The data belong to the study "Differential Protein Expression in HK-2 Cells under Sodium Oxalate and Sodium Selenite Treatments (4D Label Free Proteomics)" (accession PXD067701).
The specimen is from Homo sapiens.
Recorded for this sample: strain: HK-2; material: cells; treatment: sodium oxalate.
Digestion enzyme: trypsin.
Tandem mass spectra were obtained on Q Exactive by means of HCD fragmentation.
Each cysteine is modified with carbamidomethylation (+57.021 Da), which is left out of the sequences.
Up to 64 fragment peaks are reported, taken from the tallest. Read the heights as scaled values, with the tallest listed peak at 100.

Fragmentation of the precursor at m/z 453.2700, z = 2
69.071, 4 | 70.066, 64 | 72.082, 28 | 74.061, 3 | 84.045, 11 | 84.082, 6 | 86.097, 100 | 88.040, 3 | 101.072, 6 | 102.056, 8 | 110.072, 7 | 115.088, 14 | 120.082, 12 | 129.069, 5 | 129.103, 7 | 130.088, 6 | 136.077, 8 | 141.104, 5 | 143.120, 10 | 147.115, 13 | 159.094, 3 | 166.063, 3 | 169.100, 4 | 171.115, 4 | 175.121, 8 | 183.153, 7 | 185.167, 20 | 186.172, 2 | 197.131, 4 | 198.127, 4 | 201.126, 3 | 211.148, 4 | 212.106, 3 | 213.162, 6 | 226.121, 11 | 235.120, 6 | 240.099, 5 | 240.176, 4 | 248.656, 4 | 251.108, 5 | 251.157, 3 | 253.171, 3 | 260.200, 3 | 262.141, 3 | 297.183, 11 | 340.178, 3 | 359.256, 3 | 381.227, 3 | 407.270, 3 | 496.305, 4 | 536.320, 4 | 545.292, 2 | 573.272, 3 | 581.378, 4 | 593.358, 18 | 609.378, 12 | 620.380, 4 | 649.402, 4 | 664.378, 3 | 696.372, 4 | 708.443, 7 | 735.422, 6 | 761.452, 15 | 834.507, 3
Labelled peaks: -
Ranking: no reliable match